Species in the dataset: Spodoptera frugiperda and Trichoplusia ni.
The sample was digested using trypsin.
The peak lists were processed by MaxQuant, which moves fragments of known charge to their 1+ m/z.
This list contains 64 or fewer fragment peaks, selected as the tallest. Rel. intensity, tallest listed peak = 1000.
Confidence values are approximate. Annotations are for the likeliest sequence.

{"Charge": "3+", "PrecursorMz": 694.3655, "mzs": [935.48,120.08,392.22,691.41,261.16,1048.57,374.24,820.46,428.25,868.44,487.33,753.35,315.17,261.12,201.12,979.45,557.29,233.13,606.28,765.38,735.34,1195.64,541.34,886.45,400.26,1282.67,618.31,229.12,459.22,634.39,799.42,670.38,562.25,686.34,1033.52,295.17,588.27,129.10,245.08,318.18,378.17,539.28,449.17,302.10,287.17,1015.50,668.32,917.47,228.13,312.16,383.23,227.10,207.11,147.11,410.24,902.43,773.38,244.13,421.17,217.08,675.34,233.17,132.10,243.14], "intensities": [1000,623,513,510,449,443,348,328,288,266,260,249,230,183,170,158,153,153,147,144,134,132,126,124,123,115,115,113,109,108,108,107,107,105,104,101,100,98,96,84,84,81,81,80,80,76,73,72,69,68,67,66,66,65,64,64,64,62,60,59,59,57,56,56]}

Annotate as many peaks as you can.
y8+ 935.48, F immonium 120.08, y6+ 691.41, y2+ 261.16, y9+ 1048.57, y3+ 374.24, y7+ 820.46, b5+ 428.25, b9-H2O+ 868.44, y4+ 487.33, b4+ 315.17, b2+ 201.12, y10+ 1195.64, b6+ 541.34, b9+ 886.45, a5+ 400.26, y11+ 1282.67, LD internal 229.12, y5+ 634.39, b8+ 799.42, b7+ 670.38, b10+ 1033.52, y1-H2O+ 129.10, DE internal 245.08, GFL internal 318.18, DEGF internal 449.17, DEG internal 302.10, a4+ 287.17, b10-H2O+ 1015.50, y8-H2O+ 917.47, LN internal 228.13, y1+ 147.11, b5-H2O+ 410.24, y2-NH3+ 244.13, ES internal 217.08, LE internal 243.14

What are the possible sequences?
ISGGLLEESFLDEGFLLNK
Est. probability: 99%

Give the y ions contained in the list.
y1, y2, y3, y4, y5, y6, y7, y8, y9, y10 and y11.

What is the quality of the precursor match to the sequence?
Calc. m/z 694.3649, error +0.9 ppm.

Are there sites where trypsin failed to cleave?
No.